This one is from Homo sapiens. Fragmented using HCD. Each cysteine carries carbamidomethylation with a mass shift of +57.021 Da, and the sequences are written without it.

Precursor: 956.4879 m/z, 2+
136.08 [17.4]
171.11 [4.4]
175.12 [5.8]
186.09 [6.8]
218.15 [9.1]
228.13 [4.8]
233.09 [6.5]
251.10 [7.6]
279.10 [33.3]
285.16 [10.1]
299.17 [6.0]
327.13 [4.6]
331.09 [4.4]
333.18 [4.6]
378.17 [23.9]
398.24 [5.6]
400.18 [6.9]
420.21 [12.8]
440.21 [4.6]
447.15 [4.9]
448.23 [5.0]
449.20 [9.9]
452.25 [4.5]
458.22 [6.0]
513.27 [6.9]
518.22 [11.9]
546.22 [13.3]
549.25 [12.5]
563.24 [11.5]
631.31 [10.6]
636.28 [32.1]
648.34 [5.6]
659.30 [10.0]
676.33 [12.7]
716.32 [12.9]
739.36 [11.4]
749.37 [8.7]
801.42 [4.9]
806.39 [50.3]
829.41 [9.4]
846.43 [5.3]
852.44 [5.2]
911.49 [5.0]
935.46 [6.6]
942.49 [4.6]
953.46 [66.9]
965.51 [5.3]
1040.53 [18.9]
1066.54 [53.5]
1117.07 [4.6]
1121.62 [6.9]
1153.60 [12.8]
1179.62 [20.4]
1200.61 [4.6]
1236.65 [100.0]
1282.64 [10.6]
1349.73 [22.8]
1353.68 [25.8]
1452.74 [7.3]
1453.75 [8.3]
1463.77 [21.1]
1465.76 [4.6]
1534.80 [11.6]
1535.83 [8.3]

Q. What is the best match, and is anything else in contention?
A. YDVANLGLLFGLSESDAK 0.99

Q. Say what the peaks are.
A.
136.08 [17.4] imm(Y)
171.11 [4.4] int. VA
175.12 [5.8] none
186.09 [6.8] int. AN
218.15 [9.1] y2
228.13 [4.8] int. NL
233.09 [6.5] none
251.10 [7.6] a2
279.10 [33.3] b2
285.16 [10.1] int. VAN
299.17 [6.0] int. ANL
327.13 [4.6] none
331.09 [4.4] none
333.18 [4.6] y3
378.17 [23.9] b3
398.24 [5.6] int. VANL
400.18 [6.9] int. DVAN
420.21 [12.8] y4
440.21 [4.6] none
447.15 [4.9] none
448.23 [5.0] none
449.20 [9.9] b4
452.25 [4.5] none
458.22 [6.0] none
513.27 [6.9] none
518.22 [11.9] none
546.22 [13.3] b5-NH3
549.25 [12.5] y5
563.24 [11.5] b5
631.31 [10.6] none
636.28 [32.1] y6
648.34 [5.6] a6
659.30 [10.0] b6-NH3
676.33 [12.7] b6
716.32 [12.9] b7-NH3
739.36 [11.4] none
749.37 [8.7] y7
801.42 [4.9] none
806.39 [50.3] y8
829.41 [9.4] b8-NH3
846.43 [5.3] b8
852.44 [5.2] none
911.49 [5.0] none
935.46 [6.6] none
942.49 [4.6] b9-NH3
953.46 [66.9] y9
965.51 [5.3] none
1040.53 [18.9] none
1066.54 [53.5] y10
1117.07 [4.6] none
1121.62 [6.9] none
1153.60 [12.8] none
1179.62 [20.4] y11
1200.61 [4.6] none
1236.65 [100.0] y12
1282.64 [10.6] none
1349.73 [22.8] y13
1353.68 [25.8] none
1452.74 [7.3] none
1453.75 [8.3] none
1463.77 [21.1] y14
1465.76 [4.6] none
1534.80 [11.6] y15
1535.83 [8.3] none
Apparently also in the isolation window: GASELVAELSTLYQCIR (2+, m/z 955.49): y1 175.12, y3 448.23, b5 458.22, y6 852.44, y9 1153.60, y10 1282.64, y11 1353.68